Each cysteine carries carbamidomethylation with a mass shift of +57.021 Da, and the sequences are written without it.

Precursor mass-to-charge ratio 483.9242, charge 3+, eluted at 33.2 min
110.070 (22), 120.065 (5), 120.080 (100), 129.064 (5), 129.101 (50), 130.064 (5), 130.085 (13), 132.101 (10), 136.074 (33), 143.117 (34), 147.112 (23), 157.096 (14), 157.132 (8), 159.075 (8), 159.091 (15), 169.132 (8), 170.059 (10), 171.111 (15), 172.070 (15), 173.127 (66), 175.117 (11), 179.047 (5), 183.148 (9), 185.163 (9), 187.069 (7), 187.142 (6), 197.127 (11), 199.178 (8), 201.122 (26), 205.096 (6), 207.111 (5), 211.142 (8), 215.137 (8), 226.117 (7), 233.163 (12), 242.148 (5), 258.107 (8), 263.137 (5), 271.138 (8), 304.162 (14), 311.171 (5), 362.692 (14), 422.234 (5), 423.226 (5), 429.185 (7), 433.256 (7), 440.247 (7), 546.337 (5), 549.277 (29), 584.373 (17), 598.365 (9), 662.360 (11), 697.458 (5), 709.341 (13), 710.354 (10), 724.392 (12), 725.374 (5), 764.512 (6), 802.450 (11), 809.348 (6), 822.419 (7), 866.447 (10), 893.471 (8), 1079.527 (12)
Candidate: SIAVGEALGFDKDK
Certainty: 90%
Mods: none | Precursor error: -0.2 ppm | Explained intensity: 39% | Precursor neutral mass: 1448.751 Da | Cleavage: one end was not made by the enzyme
Assignments:
ion	m/z
imm. F	120.080
a2	173.127
y1-H2O	129.101
b2	201.122
y1	147.112
y6	709.341
y1-NH3	130.085
y10	1079.527
y8	893.471
internal GEA	258.107
y7	822.419
prec^2+	725.374
internal ALG	242.148

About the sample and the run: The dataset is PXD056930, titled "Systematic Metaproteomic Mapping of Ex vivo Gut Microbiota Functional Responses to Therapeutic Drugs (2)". Experimental condition: organism: human gut metagenome; material: feces (ex vivo cultured gut microbiota). Enzyme: trypsin. Measured on Orbitrap Exploris 480 (HCD).